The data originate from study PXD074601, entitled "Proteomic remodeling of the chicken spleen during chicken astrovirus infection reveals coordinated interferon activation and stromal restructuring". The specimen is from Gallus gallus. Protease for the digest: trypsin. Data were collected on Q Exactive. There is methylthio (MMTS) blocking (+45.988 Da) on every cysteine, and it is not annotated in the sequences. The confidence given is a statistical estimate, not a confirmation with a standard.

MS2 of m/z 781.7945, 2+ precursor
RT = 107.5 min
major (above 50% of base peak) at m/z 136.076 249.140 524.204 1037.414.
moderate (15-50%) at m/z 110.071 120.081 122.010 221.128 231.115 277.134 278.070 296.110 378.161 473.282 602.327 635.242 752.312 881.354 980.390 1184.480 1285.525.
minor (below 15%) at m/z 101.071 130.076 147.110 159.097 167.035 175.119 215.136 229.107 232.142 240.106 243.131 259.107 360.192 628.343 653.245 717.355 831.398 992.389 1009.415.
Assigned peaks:
- y1, 147.110
- y2, 296.110
- y4, 524.204
- y5, 653.245
- y6, 752.312
- y7, 881.354
- y8, 1009.415
- y8-NH3, 992.389
- b2-H2O, 259.107
- Q immonium, 101.071
- F immonium, 120.081
Suggested sequence: EFCQQEVEPMCK (prob. 99%)
Modifications: only the fixed ones | Molecular formula: C63H99N15O21S5 | Calculated monoisotopic mass: 1561.5744 Da | Precursor error: +0.1 ppm | Backbone bonds with an ion: 7 of 11 | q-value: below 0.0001 | Protein: ubiquitinyl hydrolase 1 (OTUB1, A0A8V0X5G9) | Position in protein: 273-284 | Protein's organism: Gallus gallus | Measured neutral mass: 1561.574 Da